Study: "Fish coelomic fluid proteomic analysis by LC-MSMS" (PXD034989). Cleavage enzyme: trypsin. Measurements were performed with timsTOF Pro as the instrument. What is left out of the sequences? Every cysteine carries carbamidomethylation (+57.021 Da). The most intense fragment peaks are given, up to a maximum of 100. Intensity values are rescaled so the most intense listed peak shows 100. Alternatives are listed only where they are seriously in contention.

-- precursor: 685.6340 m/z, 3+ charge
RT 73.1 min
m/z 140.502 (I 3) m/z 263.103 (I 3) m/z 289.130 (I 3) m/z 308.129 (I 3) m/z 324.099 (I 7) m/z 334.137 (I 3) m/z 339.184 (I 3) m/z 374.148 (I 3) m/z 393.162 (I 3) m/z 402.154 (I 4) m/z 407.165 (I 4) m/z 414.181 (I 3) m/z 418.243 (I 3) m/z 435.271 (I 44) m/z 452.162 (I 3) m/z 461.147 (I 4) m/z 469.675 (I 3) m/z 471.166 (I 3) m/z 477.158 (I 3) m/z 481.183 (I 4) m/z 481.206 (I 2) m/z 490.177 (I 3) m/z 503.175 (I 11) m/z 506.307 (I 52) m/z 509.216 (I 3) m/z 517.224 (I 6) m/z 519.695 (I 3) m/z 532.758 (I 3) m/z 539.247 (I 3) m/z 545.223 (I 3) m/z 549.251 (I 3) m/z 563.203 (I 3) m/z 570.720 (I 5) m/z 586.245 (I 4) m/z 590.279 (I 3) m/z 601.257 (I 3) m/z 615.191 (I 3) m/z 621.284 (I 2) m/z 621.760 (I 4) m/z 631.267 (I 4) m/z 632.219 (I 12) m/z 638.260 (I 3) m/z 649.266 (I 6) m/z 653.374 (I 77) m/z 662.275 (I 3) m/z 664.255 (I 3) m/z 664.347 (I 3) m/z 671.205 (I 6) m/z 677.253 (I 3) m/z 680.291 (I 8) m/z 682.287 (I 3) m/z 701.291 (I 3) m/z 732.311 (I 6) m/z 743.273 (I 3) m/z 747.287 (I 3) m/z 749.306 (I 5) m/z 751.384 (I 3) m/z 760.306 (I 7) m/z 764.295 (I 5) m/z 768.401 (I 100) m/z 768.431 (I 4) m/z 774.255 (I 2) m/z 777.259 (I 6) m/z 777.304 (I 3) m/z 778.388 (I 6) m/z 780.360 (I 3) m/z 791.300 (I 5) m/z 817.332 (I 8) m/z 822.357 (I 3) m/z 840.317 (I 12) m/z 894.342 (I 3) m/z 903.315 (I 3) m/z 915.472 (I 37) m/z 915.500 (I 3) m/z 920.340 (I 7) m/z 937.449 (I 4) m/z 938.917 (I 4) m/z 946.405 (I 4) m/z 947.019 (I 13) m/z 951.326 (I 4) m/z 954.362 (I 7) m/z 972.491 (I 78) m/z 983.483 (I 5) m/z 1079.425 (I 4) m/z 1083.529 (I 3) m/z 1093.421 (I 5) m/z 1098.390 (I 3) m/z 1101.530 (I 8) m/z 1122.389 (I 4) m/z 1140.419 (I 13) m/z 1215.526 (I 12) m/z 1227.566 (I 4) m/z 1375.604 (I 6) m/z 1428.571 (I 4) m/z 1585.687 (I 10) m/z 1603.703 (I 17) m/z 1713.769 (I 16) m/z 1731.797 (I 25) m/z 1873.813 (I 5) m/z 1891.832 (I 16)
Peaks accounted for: y(3) +FLR 435.271, y(4) +A 506.307, y(5) +F 653.374, y(6) +D 768.401, y(7) +F 915.472, y(8) +G 972.491, y(9) +E 1101.530, y(11) +CN 1375.604, y(13) +PM 1603.703, y(14) +K 1731.797, y(15) +C 1891.832, y(15)^2+ 946.405, b(2) +YC 324.099, b(4) +KP 549.251, b(5) +M 680.291, b(6) +C 840.317, b(7) +N 954.362, b(9) +EG 1140.419, b(9)^2+ 570.720, y(3)-NH3 418.243, y(6)-NH3 751.384, y(9)-H2O 1083.529, y(13)-H2O 1585.687, y(14)-H2O 1713.769, y(15)-H2O 1873.813, b(5)-H2O 662.275, FD internal 263.103, CK internal 289.130, EGF internal 334.137, CNEG internal 461.147, FDFA internal 481.206, PMCN internal 503.175, CKPM internal 517.224, PMCNE internal 632.219
Peptide: YCKPMCNEGFDFAFLR (prob. 99%)
Modifications: only the fixed ones
Chemical formula: C92H131N23O25S3
Calculated mass: 2053.8849 Da
Precursor mass error: -2.3 ppm
Share of listed intensity explained: 70%
Bonds covered: 13 of 15
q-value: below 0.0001
Precursor neutral mass: 2053.880 Da
Stretches of unproven order: F14-R16